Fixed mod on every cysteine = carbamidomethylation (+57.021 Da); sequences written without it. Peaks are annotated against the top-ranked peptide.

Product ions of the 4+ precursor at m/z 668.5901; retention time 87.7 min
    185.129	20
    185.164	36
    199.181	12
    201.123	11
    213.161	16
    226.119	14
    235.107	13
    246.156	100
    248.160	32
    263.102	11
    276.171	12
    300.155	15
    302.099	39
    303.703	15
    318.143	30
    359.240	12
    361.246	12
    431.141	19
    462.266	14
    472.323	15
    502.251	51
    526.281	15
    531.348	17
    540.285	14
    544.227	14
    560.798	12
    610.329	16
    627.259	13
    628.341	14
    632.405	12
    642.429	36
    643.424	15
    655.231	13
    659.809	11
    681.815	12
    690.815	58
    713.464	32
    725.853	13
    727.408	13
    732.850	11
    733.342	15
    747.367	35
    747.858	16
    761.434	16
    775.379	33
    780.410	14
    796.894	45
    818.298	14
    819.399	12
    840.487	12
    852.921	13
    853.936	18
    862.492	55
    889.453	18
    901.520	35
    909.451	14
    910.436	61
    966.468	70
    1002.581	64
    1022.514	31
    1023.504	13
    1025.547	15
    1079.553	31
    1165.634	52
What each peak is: no assignments
Possible identities: no peptide assigned
Neutral mass: 2670.331 Da

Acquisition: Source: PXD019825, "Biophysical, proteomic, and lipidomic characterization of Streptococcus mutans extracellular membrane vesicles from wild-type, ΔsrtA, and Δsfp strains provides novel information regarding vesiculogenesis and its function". In terms of species, the sample is from Streptococcus mutans serotype C. Sample details: material: cytoplasmic membrane; medium: Terleckyj defined medium; genotype: sfp deletion. The protease used was trypsin. Acquisition was done on Q Exactive HF.